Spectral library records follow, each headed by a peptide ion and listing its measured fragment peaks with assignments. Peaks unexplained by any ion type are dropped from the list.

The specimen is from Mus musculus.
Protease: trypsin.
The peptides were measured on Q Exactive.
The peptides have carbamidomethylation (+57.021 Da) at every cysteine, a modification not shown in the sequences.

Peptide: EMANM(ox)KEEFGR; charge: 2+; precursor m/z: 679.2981
102.055/5 = a1
158.092/9 = y1-NH3
175.119/21 = y1
232.139/12 = y2
233.095/44 = a2
243.079/9 = b2-H2O
261.090/24 = b2
314.118/9 = b3-H2O
332.126/6 = b3
379.207/34 = y3
383.197/7 = y6++
428.160/6 = b4-H2O
456.715/13 = y7++
505.227/7 = y8-NH3++
508.250/44 = y4
575.194/5 = b5-H2O
614.771/10 = y10++
619.282/8 = y5-H2O
637.293/100 = y5
765.387/79 = y6
848.423/73 = y7-CH4SO
912.415/13 = y7
962.469/65 = y8-CH4SO
1026.467/34 = y8
1033.506/98 = y9-CH4SO
1080.468/5 = y9-NH3
1097.495/41 = y9
1164.542/22 = y10-CH4SO
Certainty: 99%

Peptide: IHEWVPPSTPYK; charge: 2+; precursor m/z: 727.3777
110.071/13 = Imm-H
129.102/5 = y1-H2O
136.075/4 = Imm-Y
147.113/3 = y1
223.155/6 = a2
233.126/2 = int PY-CO
239.111/2 = int HE-CO
251.150/32 = b2
261.121/2 = int PY
267.108/6 = int HE
310.173/2 = y2
362.178/3 = b3-H2O
380.192/27 = b3
383.192/8 = int PPST
407.228/12 = y3
435.173/2 = int HEW-H2O
453.185/5 = int HEW
508.278/3 = y4
538.276/3 = a4
552.254/5 = int HEWV
566.271/8 = b4
595.303/2 = y5
637.340/2 = a5
665.338/10 = b5
670.835/5 = y11++
692.360/8 = y6
771.399/8 = y7-H2O
789.412/100 = y7
888.478/9 = y8
1074.566/8 = y9
1203.611/9 = y10
Certainty: 99%

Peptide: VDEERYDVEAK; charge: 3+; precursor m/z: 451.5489
102.055/37 = Imm-E
129.102/96 = y1-H2O
130.086/47 = y1-NH3
136.075/12 = Imm-Y
147.112/63 = y1
187.107/16 = a2
200.139/11 = y2-H2O
218.149/86 = y2
329.181/13 = y3-H2O
446.258/12 = y4
569.769/17 = y9++
792.355/25 = b6
907.373/55 = b7
1253.558/100 = y10
Certainty: 99%

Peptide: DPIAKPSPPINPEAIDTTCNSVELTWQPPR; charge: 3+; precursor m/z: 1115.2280
175.119/26 = y1
298.140/16 = int PEA
326.171/15 = b3
351.212/5 = y3-H2O
352.195/6 = y3-NH3
369.224/100 = y3
397.208/18 = b4
422.240/7 = int PPIN
497.282/20 = y4
526.249/5 = int PEAID
606.325/6 = int PSPPIN
683.361/16 = y5
709.387/7 = b7
784.411/33 = y6
897.495/19 = y7
1016.581/16 = b10
1026.536/35 = y8
1125.606/13 = y9
1130.619/27 = b11
1212.646/12 = y10
1326.675/8 = y11
1356.702/6 = b13
1486.709/7 = y12
Certainty: 99%

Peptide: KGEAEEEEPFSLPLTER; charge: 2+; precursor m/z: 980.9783
175.119/5 = y1
186.124/1 = b2
201.087/1 = int EA
258.108/2 = int GEA
259.092/1 = int EE
297.155/2 = b3-H2O
304.162/1 = y2
315.165/3 = b3
330.129/1 = int EAE
386.203/3 = b4
405.208/2 = y3
487.250/1 = a5
497.236/2 = b5-H2O
515.246/4 = b5
598.320/3 = y5-NH3
615.344/19 = y5
626.277/1 = b6-H2O
644.287/4 = b6
728.431/4 = y6
745.336/2 = a7
755.315/2 = b7-H2O
773.330/4 = b7
815.463/6 = y7
874.372/2 = a8
884.362/2 = b8-H2O
885.354/1 = b8-NH3
902.373/13 = b8
962.531/3 = y8
1042.558/1 = y9-NH3
1059.581/54 = y9
1146.495/1 = b10
1170.610/2 = y10-H2O
1188.624/15 = y10
1233.518/1 = b11
1299.651/1 = y11-H2O
1317.668/11 = y11
1328.601/1 = b12-H2O
1346.596/4 = b12
1428.700/2 = y12-H2O
1446.709/12 = y12
1575.755/6 = y13
1646.782/4 = y14
1832.840/6 = y16
1960.944/100 = parent
Certainty: 99%